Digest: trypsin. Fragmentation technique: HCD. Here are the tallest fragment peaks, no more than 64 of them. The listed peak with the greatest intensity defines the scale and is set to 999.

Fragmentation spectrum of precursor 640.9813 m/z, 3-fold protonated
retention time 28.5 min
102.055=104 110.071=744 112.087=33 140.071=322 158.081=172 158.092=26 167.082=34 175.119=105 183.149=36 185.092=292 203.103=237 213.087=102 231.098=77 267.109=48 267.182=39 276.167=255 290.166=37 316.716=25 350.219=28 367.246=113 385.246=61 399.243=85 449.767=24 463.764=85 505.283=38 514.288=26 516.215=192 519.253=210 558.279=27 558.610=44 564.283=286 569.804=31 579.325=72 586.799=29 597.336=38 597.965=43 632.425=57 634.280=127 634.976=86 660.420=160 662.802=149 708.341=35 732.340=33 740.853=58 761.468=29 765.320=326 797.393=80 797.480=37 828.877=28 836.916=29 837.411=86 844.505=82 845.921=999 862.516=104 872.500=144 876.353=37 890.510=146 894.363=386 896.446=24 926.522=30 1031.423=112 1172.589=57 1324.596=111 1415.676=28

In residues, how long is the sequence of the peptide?
A total of 16 residues.

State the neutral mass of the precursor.
1919.922 Da, i.e. (m/z − 1.00728) × 3.

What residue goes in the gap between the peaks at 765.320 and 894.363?
The separation is 129.043, consistent with glutamate (E) at residue mass 129.043.

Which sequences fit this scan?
{"ETPLRPPVHEMDNETR": "99%"}

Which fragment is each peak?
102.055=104 [a1] 110.071=744 [imm H] 112.087=33 [imm R-NH3] 140.071=322 [?] 158.081=172 [?] 158.092=26 [y1-NH3] 167.082=34 [?] 175.119=105 [y1] 183.149=36 [?] 185.092=292 [?] 203.103=237 [a2] 213.087=102 [b2-H2O] 231.098=77 [b2] 267.109=48 [HE internal] 267.182=39 [?] 276.167=255 [y2] 290.166=37 [b5-H2O++] 316.716=25 [?] 350.219=28 [?] 367.246=113 [PLR internal] 385.246=61 [?] 399.243=85 [?] 449.767=24 [?] 463.764=85 [?] 505.283=38 [b9-H2O++] 514.288=26 [b9++] 516.215=192 [y8++] 519.253=210 [y4] 558.279=27 [?] 558.610=44 [?] 564.283=286 [y14+++] 569.804=31 [b10-H2O++] 579.325=72 [b5-H2O] 586.799=29 [?] 597.336=38 [b5] 597.965=43 [y15+++] 632.425=57 [?] 634.280=127 [y5] 634.976=86 [precursor-H2O+++] 660.420=160 [PLRPPV internal] 662.802=149 [y11++] 708.341=35 [?] 732.340=33 [y12-NH3++] 740.853=58 [y12++] 761.468=29 [?] 765.320=326 [y6] 797.393=80 [y13++] 797.480=37 [?] 828.877=28 [?] 836.916=29 [y14-H2O++] 837.411=86 [y14-NH3++] 844.505=82 [?] 845.921=999 [y14++] 862.516=104 [a8] 872.500=144 [b8-H2O] 876.353=37 [y7-H2O] 890.510=146 [b8] 894.363=386 [y7] 896.446=24 [y15++] 926.522=30 [?] 1031.423=112 [y8] 1172.589=57 [?] 1324.596=111 [y11] 1415.676=28 [?]